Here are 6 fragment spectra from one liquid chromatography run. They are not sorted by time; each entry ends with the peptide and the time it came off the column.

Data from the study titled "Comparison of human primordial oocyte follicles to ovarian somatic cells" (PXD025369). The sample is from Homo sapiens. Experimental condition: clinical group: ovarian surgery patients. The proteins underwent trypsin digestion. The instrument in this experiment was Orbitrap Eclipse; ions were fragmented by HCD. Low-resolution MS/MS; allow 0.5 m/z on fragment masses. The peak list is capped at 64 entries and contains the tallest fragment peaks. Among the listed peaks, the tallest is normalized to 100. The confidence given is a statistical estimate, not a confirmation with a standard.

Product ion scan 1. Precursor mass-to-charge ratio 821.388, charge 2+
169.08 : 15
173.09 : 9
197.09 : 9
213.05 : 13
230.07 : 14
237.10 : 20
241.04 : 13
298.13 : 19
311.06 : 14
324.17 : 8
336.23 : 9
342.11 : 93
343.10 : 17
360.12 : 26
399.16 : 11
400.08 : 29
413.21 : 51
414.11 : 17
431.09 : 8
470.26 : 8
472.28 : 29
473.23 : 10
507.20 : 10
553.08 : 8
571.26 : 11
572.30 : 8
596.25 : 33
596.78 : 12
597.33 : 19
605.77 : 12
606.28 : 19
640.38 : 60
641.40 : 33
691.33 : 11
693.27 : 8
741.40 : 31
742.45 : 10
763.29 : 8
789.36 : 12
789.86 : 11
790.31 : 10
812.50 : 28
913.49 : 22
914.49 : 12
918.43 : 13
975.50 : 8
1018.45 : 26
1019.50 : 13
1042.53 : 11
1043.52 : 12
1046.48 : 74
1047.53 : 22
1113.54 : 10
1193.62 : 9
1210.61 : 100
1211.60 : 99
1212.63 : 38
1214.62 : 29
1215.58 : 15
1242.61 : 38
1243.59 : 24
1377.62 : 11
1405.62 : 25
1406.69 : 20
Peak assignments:
237.10  y2+
400.08  y3+
596.25  y5+
691.33  b6+
918.43  b9+
975.50  b10+
1046.48  b11+
1242.61  b13+
1405.62  b14+
507.20  a5+
1018.45  a11+
1214.62  a13+
1377.62  a14+
812.50  parent-H2O++
1047.53  b11+ M+1
1243.59  b13+ M+1
1406.69  b14+ M+1
Candidates, best first:
1. GNYAERVGAGAPVYM(+15.99)A: 0.99
Elution time: 48.2 minutes

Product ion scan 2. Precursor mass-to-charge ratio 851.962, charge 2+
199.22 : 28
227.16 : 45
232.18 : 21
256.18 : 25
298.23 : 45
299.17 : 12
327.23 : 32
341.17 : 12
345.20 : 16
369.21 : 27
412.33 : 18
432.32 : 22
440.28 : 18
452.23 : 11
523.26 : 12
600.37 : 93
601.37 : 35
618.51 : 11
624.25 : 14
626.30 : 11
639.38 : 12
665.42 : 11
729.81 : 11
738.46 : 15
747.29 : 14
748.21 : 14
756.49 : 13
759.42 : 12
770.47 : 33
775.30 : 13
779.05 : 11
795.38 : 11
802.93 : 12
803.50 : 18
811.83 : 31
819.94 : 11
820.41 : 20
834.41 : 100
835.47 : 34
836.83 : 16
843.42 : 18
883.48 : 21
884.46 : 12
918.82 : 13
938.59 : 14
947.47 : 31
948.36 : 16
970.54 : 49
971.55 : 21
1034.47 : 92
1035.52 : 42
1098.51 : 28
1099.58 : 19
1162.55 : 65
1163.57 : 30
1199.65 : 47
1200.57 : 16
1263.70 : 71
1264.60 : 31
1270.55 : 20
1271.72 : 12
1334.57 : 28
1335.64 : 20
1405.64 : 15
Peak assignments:
232.18  y2+
345.20  y3+
432.32  y4+
600.37  y6+
747.29  y7+
834.41  y8+
947.47  y9+
1034.47  y10+
1162.55  y11+
1263.70  y12+
1334.57  y13+
1405.64  y14+
795.38  y16++
227.16  b2+
298.23  b3+
369.21  b4+
440.28  b5+
756.49  b8+
327.23  y3-H2O+
523.26  b6-H2O+
738.46  b8-H2O+
938.59  b10-H2O+
199.22  a2+
341.17  a4+
412.33  a5+
601.37  y6+ M+1
835.47  y8+ M+1
948.36  y9+ M+1
1035.52  y10+ M+1
1163.57  y11+ M+1
1264.60  y12+ M+1
1335.64  y13+ M+1
Candidates, best first:
1. LLAAATQSLSM(+15.99)PASLGR: 0.99
Elution time: 62.6 minutes

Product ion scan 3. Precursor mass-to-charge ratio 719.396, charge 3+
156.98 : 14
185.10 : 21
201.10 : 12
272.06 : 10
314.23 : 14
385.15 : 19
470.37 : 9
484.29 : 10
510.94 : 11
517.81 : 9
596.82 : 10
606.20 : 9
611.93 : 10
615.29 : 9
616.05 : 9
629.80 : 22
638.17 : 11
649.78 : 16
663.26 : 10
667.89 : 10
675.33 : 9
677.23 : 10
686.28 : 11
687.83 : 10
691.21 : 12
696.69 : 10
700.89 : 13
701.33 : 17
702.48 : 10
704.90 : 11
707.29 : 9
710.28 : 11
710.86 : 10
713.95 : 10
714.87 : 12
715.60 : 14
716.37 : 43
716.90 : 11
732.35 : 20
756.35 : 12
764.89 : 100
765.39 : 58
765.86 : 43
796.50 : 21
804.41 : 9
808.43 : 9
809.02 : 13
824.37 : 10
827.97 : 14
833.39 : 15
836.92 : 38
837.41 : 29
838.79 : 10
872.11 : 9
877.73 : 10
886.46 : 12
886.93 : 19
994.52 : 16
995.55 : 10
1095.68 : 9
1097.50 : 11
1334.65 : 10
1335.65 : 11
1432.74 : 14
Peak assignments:
796.50  y7+
994.52  y9+
1095.68  y10+
1334.65  y13+
667.89  y13++
716.37  y14++
764.89  y15++
808.43  y16++
836.92  y17++
886.93  y18++
615.29  y19+++
185.10  b2+
314.23  b3+
385.15  b4+
484.29  b5+
804.41  b9-H2O+
707.29  b8-H2O+ or y14-H2O++
995.55  y9+ M+1
Candidates, best first:
1. LAEAVGSPPPAATPTPTPPTRK: 0.99
Elution time: 41.4 minutes

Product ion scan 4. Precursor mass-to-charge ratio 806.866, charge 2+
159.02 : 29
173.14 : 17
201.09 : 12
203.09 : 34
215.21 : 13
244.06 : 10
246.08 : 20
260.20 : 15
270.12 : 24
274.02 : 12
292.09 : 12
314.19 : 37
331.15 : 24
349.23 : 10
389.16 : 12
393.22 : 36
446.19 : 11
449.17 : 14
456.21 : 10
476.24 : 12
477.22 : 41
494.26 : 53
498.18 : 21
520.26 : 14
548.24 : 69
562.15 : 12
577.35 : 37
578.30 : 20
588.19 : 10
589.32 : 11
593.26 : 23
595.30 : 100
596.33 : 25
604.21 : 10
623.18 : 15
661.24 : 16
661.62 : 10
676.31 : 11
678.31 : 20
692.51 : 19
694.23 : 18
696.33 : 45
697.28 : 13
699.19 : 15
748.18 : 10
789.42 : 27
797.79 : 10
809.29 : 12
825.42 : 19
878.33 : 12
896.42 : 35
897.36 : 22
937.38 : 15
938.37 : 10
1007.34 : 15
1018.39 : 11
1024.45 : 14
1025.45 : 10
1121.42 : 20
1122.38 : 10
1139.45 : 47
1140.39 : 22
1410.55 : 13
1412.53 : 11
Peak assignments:
203.09  y2+
498.18  y5+
595.30  y6+
696.33  y7+
825.42  y8+
896.42  y9+
1024.45  y10+
1139.45  y11+
1412.53  y13+
201.09  b2+
589.32  b5+
1018.39  b9+
1410.55  b13+
678.31  y7-H2O+
270.12  b3-H2O+
456.21  b4-H2O+
173.14  a2+
260.20  a3+
446.19  a4+
797.79  parent-H2O++
159.02  imm. W
596.33  y6+ M+1
697.28  y7+ M+1
897.36  y9+ M+1
1025.45  y10+ M+1
1140.39  y11+ M+1
Candidates, best first:
1. LSSWDQAETPGHTPS: 0.99
Elution time: 44.4 minutes

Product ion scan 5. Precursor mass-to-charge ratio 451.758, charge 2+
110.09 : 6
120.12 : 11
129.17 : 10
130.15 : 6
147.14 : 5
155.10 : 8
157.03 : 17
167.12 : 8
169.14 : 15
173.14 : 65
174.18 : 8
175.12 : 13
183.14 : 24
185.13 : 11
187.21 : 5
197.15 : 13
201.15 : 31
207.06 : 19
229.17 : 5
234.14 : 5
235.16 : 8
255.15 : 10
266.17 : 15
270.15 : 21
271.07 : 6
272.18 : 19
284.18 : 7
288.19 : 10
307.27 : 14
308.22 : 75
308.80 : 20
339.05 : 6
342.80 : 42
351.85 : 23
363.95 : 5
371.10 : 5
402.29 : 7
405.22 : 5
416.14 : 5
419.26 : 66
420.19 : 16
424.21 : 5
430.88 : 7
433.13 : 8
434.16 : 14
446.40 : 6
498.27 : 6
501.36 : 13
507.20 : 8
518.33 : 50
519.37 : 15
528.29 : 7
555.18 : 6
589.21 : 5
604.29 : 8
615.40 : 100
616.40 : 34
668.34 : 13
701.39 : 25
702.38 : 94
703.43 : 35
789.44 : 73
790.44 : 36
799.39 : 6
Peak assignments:
175.12  y1+
272.18  y2+
419.26  y3+
518.33  y4+
615.40  y5+
308.22  y5++
702.38  y6+
351.85  y6++
789.44  y7+
201.15  b2+
288.19  b3+
157.03  y1-H2O+
255.15  y2-NH3+
402.29  y3-NH3+
501.36  y4-NH3+
183.14  b2-H2O+
270.15  b3-H2O+
173.14  a2+
120.12  imm. F
420.19  y3+ M+1
519.37  y4+ M+1
616.40  y5+ M+1
703.43  y6+ M+1
790.44  y7+ M+1
Candidates, best first:
1. LSSPVFPR: 0.99
Elution time: 45.7 minutes

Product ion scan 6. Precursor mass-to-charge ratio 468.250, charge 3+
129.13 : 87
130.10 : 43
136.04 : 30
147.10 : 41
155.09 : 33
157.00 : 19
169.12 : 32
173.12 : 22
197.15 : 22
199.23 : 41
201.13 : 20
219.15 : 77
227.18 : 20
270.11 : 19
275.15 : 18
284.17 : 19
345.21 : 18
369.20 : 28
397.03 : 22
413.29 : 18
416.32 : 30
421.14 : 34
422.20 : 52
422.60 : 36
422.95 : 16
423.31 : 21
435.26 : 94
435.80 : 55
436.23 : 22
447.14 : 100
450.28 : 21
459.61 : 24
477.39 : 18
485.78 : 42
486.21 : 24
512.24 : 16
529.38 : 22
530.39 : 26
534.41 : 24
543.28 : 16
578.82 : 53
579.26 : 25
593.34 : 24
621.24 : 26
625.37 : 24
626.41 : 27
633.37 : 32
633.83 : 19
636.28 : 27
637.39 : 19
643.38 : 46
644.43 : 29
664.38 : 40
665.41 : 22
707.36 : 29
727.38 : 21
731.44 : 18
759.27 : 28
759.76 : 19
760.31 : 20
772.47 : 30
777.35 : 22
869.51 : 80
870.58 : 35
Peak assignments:
147.10  y1+
416.32  y3+
529.38  y4+
643.38  y5+
772.47  y6+
869.51  y7+
435.26  y7++
485.78  y8++
543.28  y9++
578.82  y10++
129.13  y1-H2O+
625.37  y5-H2O+
626.41  y5-NH3+
219.15  a2+
870.58  y7+ M+1
Candidates, best first:
1. M(+15.99)VADTPENLRLK: 0.99
Elution time: 34.7 minutes